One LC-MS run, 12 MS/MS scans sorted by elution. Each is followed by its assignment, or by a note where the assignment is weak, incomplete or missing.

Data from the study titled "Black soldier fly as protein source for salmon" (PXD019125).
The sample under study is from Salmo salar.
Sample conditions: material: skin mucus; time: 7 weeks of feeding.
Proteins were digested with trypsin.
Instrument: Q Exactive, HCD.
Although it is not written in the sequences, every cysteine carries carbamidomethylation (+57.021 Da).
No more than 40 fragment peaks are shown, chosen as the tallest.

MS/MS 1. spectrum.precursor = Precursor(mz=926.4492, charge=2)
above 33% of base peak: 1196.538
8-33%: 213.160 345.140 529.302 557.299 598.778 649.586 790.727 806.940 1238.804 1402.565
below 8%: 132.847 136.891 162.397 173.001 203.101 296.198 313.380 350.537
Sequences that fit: {"VLTENVPCGTKGTTCSK": "60%"}
Neutral mass: 1850.884 Da
Interpreted peaks:
203.101 → internal TT
213.160 → b2
296.198 → b3-H2O
345.140 → internal TEN
529.302 → a5
557.299 → b5
598.778 → y11 2+
1196.538 → y11

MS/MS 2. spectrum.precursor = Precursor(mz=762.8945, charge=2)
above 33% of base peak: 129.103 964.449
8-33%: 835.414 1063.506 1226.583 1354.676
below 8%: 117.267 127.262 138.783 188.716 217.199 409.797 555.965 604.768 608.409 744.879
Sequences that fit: {"AVKYVECSALTQR": "90%"}
Neutral mass: 1523.774 Da
Interpreted peaks:
835.414 → y7
964.449 → y8
1226.583 → y10
1354.676 → y11

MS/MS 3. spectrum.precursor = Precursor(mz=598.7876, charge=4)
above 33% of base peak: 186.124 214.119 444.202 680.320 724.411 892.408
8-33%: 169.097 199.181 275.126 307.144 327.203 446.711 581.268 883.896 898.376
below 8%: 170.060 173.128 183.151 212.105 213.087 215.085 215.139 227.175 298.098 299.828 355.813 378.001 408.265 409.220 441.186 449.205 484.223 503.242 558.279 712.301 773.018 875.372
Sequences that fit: {"NVIIWGNHSSTQYPDVHHCK": "90%"}
Neutral mass: 2391.121 Da
Interpreted peaks:
186.124 → a2
199.181 → internal II-CO
213.087 → internal PD
214.119 → b2
227.175 → internal II
275.126 → internal HH
298.098 → internal HC
307.144 → y2
327.203 → b3
444.202 → y3
446.711 → y7 2+
581.268 → y4
680.320 → y5
875.372 → y7-NH3
883.896 → y15 2+
892.408 → y7

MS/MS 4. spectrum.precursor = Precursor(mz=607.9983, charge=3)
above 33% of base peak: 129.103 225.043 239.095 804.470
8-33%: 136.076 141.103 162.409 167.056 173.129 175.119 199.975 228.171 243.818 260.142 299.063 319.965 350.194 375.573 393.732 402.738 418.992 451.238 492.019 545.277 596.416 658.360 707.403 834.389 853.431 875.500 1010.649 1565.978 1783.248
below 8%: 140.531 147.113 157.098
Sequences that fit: {"M(+15.99)QKEITSLAPSTMKIK": "90%"}
Neutral mass: 1820.973 Da
Interpreted peaks:
129.103 → y1-H2O
147.113 → y1
393.732 → y7-H2O 2+
402.738 → y7 2+
545.277 → internal PSTMK
658.360 → internal PSTMKI
707.403 → y6
804.470 → y7
834.389 → b7
875.500 → y8

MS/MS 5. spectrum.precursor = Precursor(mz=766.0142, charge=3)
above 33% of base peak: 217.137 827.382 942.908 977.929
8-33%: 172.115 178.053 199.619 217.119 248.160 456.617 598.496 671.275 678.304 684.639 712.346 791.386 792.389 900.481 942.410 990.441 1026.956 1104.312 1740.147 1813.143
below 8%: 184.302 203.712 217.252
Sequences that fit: {"MLPADDCRYALYDATYETK": "90%"}
Source protein: Cofilin-2 (COF2, B5X8Y0) | Species: Salmo salar | Neutral mass: 2295.021 Da
Interpreted peaks:
217.137 → a2
248.160 → y2
684.639 → y17 3+
712.346 → y6
827.382 → y7
942.410 → y15 2+
942.908 → y15 2+ 13C
977.929 → y16 2+
990.441 → y8

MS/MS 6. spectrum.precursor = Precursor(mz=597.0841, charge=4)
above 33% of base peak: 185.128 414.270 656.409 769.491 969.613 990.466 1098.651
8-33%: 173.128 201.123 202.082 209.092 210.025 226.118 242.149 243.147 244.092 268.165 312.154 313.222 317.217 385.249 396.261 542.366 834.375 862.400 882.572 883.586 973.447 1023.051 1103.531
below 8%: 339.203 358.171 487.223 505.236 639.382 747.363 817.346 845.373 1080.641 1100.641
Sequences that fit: {"AIGVSNFNKDQIESILNKPGLK": "99%"}
Neutral mass: 2384.307 Da
Interpreted peaks:
173.128 → internal SI-CO
185.128 → b2
201.123 → internal SI
202.082 → internal SN
242.149 → b3
243.147 → internal NK
244.092 → internal DQ
268.165 → internal PGL
317.217 → y3
358.171 → internal NKD
385.249 → y7 2+
396.261 → y4-H2O
414.270 → y4
505.236 → internal FNKD
542.366 → y5
639.382 → y6-NH3
656.409 → y6
769.491 → y7
882.572 → y8
969.613 → y9
1023.051 → y18 2+
1080.641 → y10-H2O
1098.651 → y10

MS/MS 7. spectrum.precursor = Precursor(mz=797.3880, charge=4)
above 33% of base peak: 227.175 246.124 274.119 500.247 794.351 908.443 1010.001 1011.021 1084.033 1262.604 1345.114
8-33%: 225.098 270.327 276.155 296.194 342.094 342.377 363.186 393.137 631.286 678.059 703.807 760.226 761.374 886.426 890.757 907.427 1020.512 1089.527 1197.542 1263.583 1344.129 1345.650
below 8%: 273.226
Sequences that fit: {"LISWYDNEFGYSHRVADLLLYMHSKE": "90%"}
Neutral mass: 3185.523 Da
Interpreted peaks:
225.098 → internal SH
227.175 → b2
246.124 → internal SW-CO
274.119 → internal SW
276.155 → y2
296.194 → b3-H2O
363.186 → y3
393.137 → internal YDN
500.247 → y4
631.286 → y5
794.351 → y6
907.427 → y7
1010.001 → y17 2+
1020.512 → y8
1084.033 → b18 2+
1262.604 → y21 2+
1344.129 → b22 2+

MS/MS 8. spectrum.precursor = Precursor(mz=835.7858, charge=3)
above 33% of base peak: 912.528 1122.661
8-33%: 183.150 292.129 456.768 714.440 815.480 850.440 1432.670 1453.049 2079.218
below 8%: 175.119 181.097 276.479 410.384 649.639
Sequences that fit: {"LAQQYFLVYQEPIPTAQLVQR": "90%"}
Source protein: Proteasome subunit alpha type (PSA2, B5X8S5) | Species: Salmo salar | Neutral mass: 2504.336 Da
Interpreted peaks:
175.119 → y1
292.129 → internal QY
456.768 → y8 2+
714.440 → y6
815.480 → y7
912.528 → y8
1122.661 → y10

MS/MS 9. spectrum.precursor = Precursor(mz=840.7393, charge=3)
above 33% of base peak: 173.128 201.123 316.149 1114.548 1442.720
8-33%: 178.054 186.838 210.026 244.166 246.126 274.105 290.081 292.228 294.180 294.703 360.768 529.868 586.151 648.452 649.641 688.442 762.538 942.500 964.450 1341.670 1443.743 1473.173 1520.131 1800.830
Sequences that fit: {"SLDLFNCEVTNLGDYRESIFK": "90%"}
Neutral mass: 2519.196 Da
Interpreted peaks:
173.128 → a2
201.123 → b2
290.081 → internal CE
294.180 → y2
316.149 → b3
942.500 → y7
964.450 → y16-NH3 2+
1114.548 → y9
1341.670 → y11
1442.720 → y12

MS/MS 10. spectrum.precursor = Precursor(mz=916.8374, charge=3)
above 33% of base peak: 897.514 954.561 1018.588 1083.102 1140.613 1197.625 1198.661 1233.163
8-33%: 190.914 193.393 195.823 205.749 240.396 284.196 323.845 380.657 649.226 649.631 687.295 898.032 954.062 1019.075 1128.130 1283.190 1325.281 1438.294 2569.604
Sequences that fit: {"LAVANDEELNQLLRGVTISNGGVLPR": "90%"}
Source protein: Core histone macro-H2A (H2AW, B9EN25) | Species: Salmo salar | Neutral mass: 2747.490 Da
Interpreted peaks:
284.196 → b3
897.514 → y17 2+
954.062 → y18 2+
954.561 → y18 2+ 13C
1018.588 → y19 2+
1083.102 → y20 2+
1140.613 → y21 2+
1197.625 → y22 2+
1233.163 → y23 2+

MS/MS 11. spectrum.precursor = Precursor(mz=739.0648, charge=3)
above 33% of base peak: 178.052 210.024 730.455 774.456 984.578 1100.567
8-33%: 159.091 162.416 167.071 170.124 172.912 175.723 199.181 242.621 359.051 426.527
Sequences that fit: {"(+42.01)-ATSVKLNTGADMPILGLGTWK": "60%"}
Neutral mass: 2214.173 Da
Interpreted peaks:
159.091 → imm(W)
774.456 → y7
984.578 → y9
1100.567 → b11

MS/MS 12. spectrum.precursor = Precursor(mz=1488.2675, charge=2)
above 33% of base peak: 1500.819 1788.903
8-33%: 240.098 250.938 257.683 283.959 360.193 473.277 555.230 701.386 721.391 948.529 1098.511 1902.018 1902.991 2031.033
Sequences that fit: {"LMEPVYLVEIQCPEQVVGGIYGVLNR": "60%"}
Neutral mass: 2974.520 Da
Interpreted peaks:
360.193 → internal PVY
473.277 → internal PVYL
701.386 → internal PVYLVE
721.391 → y6
948.529 → y9
1500.819 → y14
1788.903 → y16
1902.018 → y17
2031.033 → y18